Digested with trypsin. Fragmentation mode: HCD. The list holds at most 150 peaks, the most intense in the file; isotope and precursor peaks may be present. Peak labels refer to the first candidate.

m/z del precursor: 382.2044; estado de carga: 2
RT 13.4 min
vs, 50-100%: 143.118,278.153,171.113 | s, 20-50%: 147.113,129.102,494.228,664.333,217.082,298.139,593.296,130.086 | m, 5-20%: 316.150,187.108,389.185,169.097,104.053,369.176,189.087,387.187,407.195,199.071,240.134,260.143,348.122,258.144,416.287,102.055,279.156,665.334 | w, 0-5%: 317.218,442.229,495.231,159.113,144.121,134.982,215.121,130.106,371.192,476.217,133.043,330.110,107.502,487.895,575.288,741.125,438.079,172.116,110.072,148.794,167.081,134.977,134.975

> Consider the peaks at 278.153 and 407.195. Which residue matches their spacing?
The difference is 129.042, which corresponds to glutamate (E), residue mass 129.043.

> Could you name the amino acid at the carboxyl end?
Lysine (K).

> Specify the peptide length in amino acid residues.
It contains 7 residues.

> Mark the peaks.
147.113 = y1 | 278.153 = y2 | 407.195 = y3 | 494.228 = y4 | 593.296 = y5 | 664.333 = y6 | 171.113 = b2 | 129.102 = y1-H2O | 130.086 = y1-NH3 | 260.143 = y2-H2O | 389.185 = y3-H2O | 476.217 = y4-H2O | 575.288 = y5-H2O | 143.118 = a2 | 159.113 = internal-VS-CO | 169.097 = internal-VS-H2O | 187.108 = internal-VS | 189.087 = internal-SE-CO | 199.071 = internal-SE-H2O | 217.082 = internal-SE | 240.134 = internal-AVS-H2O | 258.144 = internal-AVS | 298.139 = internal-VSE-H2O | 316.150 = internal-VSE | 330.110 = internal-SEM-H2O | 348.122 = internal-SEM | 387.187 = internal-AVSE | 102.055 = immonium E | 104.053 = immonium M | 130.106 = y1-H2O+i | 144.121 = a2+i | 172.116 = b2+i | 279.156 = y2+i | 495.231 = y4+i | 665.334 = y6+i

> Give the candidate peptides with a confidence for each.
VAVSEMK
Match confidence: high

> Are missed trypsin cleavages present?
Missed cleavages: none.

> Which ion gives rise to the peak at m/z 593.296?
The signal at m/z 593.296 is annotated y5: the last 5 residues (VSEMK), charge 1+.

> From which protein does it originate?
Cytoplasmic aconitate hydratase (Aco1, P28271), residues 380 to 386.